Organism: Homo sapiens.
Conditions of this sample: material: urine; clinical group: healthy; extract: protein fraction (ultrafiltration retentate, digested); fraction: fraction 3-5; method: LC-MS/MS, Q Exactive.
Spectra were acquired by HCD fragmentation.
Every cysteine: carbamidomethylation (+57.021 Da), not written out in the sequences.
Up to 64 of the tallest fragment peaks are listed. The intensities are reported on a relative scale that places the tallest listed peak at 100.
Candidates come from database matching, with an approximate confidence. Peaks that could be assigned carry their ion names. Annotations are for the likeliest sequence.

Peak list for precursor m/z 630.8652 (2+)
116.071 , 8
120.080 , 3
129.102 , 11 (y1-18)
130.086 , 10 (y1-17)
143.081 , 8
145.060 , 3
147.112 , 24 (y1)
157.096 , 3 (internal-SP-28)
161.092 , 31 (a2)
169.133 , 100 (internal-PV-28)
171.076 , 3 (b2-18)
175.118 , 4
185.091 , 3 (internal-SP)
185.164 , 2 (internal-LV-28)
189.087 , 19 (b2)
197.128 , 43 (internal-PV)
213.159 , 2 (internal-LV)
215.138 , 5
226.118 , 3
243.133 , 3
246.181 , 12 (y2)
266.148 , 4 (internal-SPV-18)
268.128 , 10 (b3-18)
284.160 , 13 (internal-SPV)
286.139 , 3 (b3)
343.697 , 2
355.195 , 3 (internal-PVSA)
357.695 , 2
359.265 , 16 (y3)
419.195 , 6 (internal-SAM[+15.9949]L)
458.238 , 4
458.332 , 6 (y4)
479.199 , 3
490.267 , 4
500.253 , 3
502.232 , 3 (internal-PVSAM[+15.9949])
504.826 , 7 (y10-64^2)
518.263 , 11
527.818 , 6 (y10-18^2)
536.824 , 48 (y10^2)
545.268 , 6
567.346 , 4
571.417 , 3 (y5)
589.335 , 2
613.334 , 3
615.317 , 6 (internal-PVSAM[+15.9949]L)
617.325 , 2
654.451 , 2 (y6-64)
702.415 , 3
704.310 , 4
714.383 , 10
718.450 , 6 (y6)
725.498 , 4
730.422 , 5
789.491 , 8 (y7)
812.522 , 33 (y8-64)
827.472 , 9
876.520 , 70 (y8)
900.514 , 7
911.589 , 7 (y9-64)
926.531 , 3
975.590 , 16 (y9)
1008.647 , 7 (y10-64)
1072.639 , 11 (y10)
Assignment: TSPVSAM[+15.9949]LVLVK
Estimated probability: 99%
Modified residues: oxidation on M7
Monoisotopic mass: 1259.7159 Da
Share of listed intensity explained: 81%
Protein match: EGF-containing fibulin-like extracellular matrix protein 1 (EFEMP1, Q12805)
Protein's organism: Homo sapiens
Neutral mass: 1259.716 Da
Order not fixed by the main ion series: T1-S2